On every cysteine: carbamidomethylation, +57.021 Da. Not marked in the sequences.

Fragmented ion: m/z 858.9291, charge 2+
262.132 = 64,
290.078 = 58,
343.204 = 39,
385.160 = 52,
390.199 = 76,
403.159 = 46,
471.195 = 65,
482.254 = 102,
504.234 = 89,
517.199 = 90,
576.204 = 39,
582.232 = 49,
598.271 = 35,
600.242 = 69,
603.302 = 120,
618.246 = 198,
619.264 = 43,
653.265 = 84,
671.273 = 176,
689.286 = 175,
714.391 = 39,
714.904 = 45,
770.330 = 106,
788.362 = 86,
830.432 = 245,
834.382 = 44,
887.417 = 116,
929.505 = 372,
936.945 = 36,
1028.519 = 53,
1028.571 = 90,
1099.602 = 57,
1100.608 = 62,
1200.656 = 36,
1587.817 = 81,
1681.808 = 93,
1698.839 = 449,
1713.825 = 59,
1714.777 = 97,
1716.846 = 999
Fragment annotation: 390.199 -> y4; 504.234 -> y5; 603.302 -> y6; 830.432 -> y8; 929.505 -> y9; 1028.571 -> y10; 1099.602 -> y11; 1200.656 -> y12; 714.391 -> y14^2; 1587.817 -> y15; 290.078 -> b2; 403.159 -> b3; 517.199 -> b4; 618.246 -> b5; 689.286 -> b6; 788.362 -> b7; 887.417 -> b8; 385.160 -> b3-18; 600.242 -> b5-18; 671.273 -> b6-18; 770.330 -> b7-18; 1716.846 -> parent; 1100.608 -> y11+i
Shortlist:
* ECINTAVVNIVNGADK (confidence 0.99)
Modifications: only the fixed ones | Formula: C71H121N21O26S | Monoisotopic mass: 1715.8512 Da | Error: -4.4 ppm | Matched intensity: 71% | Neutral mass: 1715.844 Da | Order not shown by the fragments: N9-I10, G13-K16

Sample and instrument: Proteins were proteolysed with trypsin.